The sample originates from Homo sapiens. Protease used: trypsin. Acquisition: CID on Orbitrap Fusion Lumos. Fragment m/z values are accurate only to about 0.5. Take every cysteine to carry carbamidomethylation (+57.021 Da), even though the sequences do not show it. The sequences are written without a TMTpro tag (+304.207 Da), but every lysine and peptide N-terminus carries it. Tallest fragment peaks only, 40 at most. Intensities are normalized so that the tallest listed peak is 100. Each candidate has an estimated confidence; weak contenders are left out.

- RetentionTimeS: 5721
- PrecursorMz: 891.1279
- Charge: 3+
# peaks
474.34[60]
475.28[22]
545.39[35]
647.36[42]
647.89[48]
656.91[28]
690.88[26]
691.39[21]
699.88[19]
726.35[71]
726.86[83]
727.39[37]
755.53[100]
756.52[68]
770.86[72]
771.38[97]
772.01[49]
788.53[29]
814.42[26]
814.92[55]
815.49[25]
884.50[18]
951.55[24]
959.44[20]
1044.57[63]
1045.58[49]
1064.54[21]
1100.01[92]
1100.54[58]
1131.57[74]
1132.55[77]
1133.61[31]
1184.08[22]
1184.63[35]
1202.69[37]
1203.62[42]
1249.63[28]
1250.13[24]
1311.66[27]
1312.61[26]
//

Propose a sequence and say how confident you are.
LQLEYCSLSAASCEPLASVLR
Match confidence: almost certain

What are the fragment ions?
y4	474.34
y4 iso1	475.28
y5	545.39
b9^2	699.88
y7	755.53
b11^2	771.38
b4	788.53
b12^2	814.92
y8	884.50
b5	951.55
b14^2	959.44
y9	1044.57
y9 iso1	1045.58
b17^2	1100.01
y10	1131.57
y11	1202.69
b20^2	1249.63
b8	1311.66
b8 iso1	1312.61

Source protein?
Ribonuclease inhibitor (RNH1, P13489), residues 147 to 167.